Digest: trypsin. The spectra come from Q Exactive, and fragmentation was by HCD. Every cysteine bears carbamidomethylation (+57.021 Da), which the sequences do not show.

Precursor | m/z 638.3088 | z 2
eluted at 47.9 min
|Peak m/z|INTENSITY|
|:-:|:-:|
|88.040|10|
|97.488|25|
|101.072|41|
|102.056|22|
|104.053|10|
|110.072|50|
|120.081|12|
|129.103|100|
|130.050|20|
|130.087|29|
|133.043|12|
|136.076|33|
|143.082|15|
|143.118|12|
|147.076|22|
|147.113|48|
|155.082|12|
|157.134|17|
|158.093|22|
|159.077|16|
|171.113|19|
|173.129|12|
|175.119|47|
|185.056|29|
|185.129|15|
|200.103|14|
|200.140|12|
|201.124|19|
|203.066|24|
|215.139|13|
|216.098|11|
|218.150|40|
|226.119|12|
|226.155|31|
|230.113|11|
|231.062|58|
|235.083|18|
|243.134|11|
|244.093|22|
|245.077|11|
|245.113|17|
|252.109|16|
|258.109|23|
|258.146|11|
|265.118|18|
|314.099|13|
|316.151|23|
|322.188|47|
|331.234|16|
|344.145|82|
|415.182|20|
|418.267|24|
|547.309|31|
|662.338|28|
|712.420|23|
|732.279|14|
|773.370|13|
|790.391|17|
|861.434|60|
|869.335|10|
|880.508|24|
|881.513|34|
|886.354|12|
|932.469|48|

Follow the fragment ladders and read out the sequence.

Charge 2+ and m/z 638.3088 put the neutral mass of the precursor at 1274.603 Da.

Here is the y series, read from the C-terminus and starting from water plus a proton (19.018):
y1 147.113: +128.095 = K
y2 218.150: +71.037 = A
y3 331.234: +113.084 = L/I
y4 418.267: +87.033 = S
y5 547.309: +129.042 = E
y6 662.338: +115.029 = D
y7 790.391: +128.053 = Q
y8 861.434: +71.043 = A
y9 932.469: +71.035 = A
Gap between the last y ion and the whole peptide (MH+): 343.14 = an open gap

From the N-terminus, the b series, with one proton (1.007) as its origin:
b2 231.062: +230.055 = tentatively D + D
b3 344.145: +113.083 = L/I
b4 415.182: +71.037 = A

Result: [230.055 Da]LAAQDESLAK, incomplete where a mass is shown. Each L may be isoleucine.

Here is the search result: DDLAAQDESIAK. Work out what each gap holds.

The gap of 230.055 is DD, calculated 230.054.
Peptide mass: 1274.599 Da (calculated).

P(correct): 99%
Assigned peaks:
  88.04 a1
  101.07 immonium Q
  102.06 immonium E
  129.10 y1-H2O
  130.09 y1-NH3
  147.11 y1
  200.14 y2-H2O
  201.12 y2-NH3
  203.07 a2
  218.15 y2
  231.06 b2
  316.15 a3
  331.23 y3
  344.15 b3
  415.18 b4
  418.27 y4
  547.31 y5
  662.34 y6
  773.37 y7-NH3
  790.39 y7
  861.43 y8
  932.47 y9